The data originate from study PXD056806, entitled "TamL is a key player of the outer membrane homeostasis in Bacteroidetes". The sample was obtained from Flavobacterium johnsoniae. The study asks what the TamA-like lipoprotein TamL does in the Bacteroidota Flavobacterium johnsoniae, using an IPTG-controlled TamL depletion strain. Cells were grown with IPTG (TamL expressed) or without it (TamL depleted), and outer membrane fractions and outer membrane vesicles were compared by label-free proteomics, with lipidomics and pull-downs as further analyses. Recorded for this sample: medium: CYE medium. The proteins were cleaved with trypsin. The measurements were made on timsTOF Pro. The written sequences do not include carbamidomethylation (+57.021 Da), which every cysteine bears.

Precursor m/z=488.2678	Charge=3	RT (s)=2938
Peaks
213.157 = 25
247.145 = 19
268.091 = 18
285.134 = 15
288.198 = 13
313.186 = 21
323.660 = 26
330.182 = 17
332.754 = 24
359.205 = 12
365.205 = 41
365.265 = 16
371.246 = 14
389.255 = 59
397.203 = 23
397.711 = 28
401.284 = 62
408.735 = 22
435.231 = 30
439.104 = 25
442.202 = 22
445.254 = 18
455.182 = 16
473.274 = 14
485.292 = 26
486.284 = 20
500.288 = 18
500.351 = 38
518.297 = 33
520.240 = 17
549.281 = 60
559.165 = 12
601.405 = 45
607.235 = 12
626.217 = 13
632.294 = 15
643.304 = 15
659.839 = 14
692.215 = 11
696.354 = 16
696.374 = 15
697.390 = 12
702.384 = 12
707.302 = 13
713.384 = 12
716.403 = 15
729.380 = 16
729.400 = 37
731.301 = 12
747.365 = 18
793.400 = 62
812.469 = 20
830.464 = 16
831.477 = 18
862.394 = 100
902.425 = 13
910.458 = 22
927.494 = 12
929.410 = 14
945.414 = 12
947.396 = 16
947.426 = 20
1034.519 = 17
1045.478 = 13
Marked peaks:
862.394  b7
401.284  y3
389.255  b3
601.405  y5
500.351  y4
518.297  b4
812.469  y7-H2O
500.288  b4-H2O
747.365  b6
830.464  y7
371.246  b3-H2O
288.198  y2
1045.478  b9-NH3
927.494  y8-H2O
945.414  b8-H2O
Sequences that fit:
* KFIEDNDTVIIR - 99%
Modifications: none | Calculated mass: 1461.7827 Da | Intensity explained: 32% | Cleavages seen: 8 of 11 | Neutral mass: 1461.782 Da | Order taken from the database: K1-I3, I11-R12